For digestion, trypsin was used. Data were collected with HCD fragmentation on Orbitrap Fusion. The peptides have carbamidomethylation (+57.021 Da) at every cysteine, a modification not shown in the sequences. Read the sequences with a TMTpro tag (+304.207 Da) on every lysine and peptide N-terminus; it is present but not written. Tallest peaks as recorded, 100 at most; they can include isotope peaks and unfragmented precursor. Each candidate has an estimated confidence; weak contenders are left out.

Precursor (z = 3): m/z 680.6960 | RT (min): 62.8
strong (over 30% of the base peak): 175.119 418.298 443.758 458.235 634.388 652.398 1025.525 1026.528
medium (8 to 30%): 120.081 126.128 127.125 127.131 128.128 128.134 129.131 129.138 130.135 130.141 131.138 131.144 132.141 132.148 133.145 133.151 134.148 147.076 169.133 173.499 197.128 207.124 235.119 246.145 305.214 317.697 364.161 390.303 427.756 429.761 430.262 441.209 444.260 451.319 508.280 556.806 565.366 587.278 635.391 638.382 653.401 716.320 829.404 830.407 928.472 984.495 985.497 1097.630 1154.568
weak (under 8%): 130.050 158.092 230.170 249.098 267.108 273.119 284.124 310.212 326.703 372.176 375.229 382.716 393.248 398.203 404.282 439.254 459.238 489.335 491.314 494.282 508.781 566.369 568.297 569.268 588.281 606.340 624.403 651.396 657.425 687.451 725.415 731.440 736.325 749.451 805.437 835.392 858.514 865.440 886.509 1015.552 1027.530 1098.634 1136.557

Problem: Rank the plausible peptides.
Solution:
1. IFSPHEPVLEEPADR (confident, 99%)

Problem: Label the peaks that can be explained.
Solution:
imm F	120.081
reporter	126.128
reporter	127.125
reporter	127.131
reporter	128.128
reporter	128.134
reporter	129.131
reporter	129.138
reporter	130.135
reporter	130.141
reporter	131.138
reporter	131.144
reporter	132.141
reporter	132.148
reporter	133.145
reporter	133.151
reporter	134.148
y1-NH3	158.092
int(PV-CO)	169.133
y1	175.119
int(PV)	197.128
int(PH-CO)	207.124
int(PH)	235.119
int(HE-H2O)	249.098
int(HE)	267.108
y2-NH3	273.119
int(PAD)	284.124
intact tag	305.214
int(PVL)	310.212
int(PHE)	364.161
int(LEE)	372.176
a1	390.303
b1	418.298
int(EPVL)	439.254
y4-NH3	441.209
b5++	443.758
b5++ isotope	444.260
y4	458.235
y4 isotope	459.238
b6++	508.280
b6++ isotope	508.781
b7++	556.806
b2	565.366
b2 isotope	566.369
int(PVLEE)	568.297
y5-H2O	569.268
y5	587.278
y5 isotope	588.281
b8++	606.340
a3	624.403
b3-H2O	634.388
b3-H2O isotope	635.391
b3	652.398
b3 isotope	653.401
y6	716.320
b4-H2O	731.440
b4	749.451
y7	829.404
y7 isotope	830.407
a5	858.514
b5	886.509
y8	928.472
b6	1015.552
y9	1025.525
y9 isotope	1026.528
y9 2nd isotope	1027.530
y10-H2O	1136.557
y10	1154.568

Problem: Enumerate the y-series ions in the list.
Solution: y1, y4, y5, y6, y7, y8, y9 and y10.